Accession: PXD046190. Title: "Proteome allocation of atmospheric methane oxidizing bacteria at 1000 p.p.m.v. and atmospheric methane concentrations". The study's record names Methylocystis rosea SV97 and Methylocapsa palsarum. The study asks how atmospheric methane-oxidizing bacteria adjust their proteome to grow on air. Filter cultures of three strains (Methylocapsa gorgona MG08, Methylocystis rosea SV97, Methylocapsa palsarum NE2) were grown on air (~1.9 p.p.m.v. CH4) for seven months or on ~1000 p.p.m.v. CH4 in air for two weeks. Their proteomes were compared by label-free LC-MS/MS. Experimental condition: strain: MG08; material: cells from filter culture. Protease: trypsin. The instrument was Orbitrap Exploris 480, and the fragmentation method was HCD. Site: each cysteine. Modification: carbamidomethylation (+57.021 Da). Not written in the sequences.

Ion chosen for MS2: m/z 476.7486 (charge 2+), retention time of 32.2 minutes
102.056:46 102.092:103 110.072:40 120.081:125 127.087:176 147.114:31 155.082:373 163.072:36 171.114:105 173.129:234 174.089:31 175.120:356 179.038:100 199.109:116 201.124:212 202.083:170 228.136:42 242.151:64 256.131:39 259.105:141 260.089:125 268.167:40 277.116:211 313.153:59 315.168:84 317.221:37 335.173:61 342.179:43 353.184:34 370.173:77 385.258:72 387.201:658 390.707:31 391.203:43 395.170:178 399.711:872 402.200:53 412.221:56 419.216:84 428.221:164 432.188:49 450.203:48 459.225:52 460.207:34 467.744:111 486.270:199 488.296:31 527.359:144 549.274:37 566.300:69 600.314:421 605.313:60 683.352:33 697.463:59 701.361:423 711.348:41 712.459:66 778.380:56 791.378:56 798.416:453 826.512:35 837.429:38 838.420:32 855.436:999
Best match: PGPTNVPDR
Est. probability: 0.99
Alternative assignments: -
Theoretical neutral mass: 951.4774 Da
Error: +5.5 ppm
Intensity explained: 69%
Bond coverage: 7 of 8
Species: Methylocapsa palsarum
Specificity: one end was not made by the enzyme
Stretches of unproven order: P7-D8
Ion assignments:
102.056 46 ?
102.092 103 ?
110.072 40 ?
120.081 125 ?
127.087 176 a2
147.114 31 ?
155.082 373 b2
163.072 36 ?
171.114 105 internal PT-CO
173.129 234 ?
174.089 31 ?
175.120 356 y1
179.038 100 ?
199.109 116 internal PT
201.124 212 ?
202.083 170 ?
228.136 42 ?
242.151 64 ?
256.131 39 internal GPT
259.105 141 ?
260.089 125 ?
268.167 40 ?
277.116 211 ?
313.153 59 internal PTN
315.168 84 internal TNV
317.221 37 ?
335.173 61 b4-H2O
342.179 43 y6-H2O++
353.184 34 b4
370.173 77 y3-NH3
385.258 72 ?
387.201 658 y3
390.707 31 y7-H2O++
391.203 43 ?
395.170 178 ?
399.711 872 y7++
402.200 53 ?
412.221 56 internal PTNV
419.216 84 y8-H2O++
428.221 164 y8++
432.188 49 ?
450.203 48 b5-NH3
459.225 52 ?
460.207 34 ?
467.744 111 parent-H2O++
486.270 199 y4
488.296 31 ?
527.359 144 ?
549.274 37 b6-NH3
566.300 69 b6
600.314 421 y5
605.313 60 ?
683.352 33 y6-H2O
697.463 59 ?
701.361 423 y6
711.348 41 ?
712.459 66 ?
778.380 56 b8
791.378 56 ?
798.416 453 y7
826.512 35 ?
837.429 38 y8-H2O
838.420 32 ?
855.436 999 y8